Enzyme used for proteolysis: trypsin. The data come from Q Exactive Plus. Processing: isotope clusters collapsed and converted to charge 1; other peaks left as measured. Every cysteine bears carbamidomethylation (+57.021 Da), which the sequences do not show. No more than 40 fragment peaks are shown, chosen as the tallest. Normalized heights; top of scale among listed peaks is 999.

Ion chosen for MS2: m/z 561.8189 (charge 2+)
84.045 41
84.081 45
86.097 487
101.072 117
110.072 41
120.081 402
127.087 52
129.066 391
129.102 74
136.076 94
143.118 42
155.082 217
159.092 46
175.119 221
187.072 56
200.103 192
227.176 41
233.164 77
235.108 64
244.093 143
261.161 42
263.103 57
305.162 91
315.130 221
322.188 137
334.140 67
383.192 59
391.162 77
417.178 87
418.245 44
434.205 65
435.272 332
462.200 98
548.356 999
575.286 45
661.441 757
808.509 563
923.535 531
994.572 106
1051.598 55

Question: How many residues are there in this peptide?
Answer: The peptide is 10 residues long.

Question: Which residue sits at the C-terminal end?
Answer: Arginine, R.

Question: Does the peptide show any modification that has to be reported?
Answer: None to report.

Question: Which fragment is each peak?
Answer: 86.10 (L/I immonium), 101.07 (a2), 120.08 (F immonium), 129.07 (b2), 175.12 (y1), 187.07 (int AD), 200.10 (b3), 227.18 (int II), 233.16 (int FI-CO), 235.11 (int DF-CO), 244.09 (int GAD), 261.16 (int FI), 263.10 (int DF), 305.16 (y2-NH3), 315.13 (b4), 322.19 (y2), 334.14 (int ADF), 391.16 (int GADF), 418.25 (y3-NH3), 434.21 (a5), 435.27 (y3), 462.20 (b5), 548.36 (y4), 575.29 (b6), 661.44 (y5), 808.51 (y6), 923.54 (y7), 994.57 (y8), 1051.60 (y9)

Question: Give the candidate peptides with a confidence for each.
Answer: AGADFIIIFR
How sure: almost certain

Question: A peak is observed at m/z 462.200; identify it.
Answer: The peak at m/z 462.200 is assigned to b5, which represents the first 5 residues (AGADF), charge 1+.

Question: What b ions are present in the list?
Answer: b2, b3, b4, b5 and b6.

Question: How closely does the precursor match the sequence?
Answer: By calculation the m/z is 561.8189, which means an error of -0.1 ppm.

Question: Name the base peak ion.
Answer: m/z 548.356: y4, the last 4 residues (IIFR), charge 1+.